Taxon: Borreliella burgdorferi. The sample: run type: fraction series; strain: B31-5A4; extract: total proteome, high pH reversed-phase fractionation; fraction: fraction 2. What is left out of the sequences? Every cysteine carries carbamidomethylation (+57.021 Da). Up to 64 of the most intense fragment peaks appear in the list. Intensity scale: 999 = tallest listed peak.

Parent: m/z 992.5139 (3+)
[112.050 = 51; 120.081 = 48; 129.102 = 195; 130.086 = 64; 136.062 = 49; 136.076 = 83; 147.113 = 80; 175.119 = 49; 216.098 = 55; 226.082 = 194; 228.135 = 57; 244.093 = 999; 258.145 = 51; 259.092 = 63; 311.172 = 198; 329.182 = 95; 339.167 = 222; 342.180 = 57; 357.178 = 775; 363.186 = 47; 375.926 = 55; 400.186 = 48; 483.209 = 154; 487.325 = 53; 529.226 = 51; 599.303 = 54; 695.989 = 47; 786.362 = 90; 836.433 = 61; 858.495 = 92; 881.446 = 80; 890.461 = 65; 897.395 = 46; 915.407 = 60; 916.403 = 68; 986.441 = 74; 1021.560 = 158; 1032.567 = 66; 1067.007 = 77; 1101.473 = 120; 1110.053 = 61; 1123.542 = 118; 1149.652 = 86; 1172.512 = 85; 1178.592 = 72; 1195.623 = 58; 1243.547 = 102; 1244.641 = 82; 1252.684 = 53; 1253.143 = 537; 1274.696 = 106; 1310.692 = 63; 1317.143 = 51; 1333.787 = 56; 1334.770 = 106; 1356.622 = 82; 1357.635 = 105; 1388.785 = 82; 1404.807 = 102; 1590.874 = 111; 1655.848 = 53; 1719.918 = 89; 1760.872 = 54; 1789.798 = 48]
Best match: no peptide assigned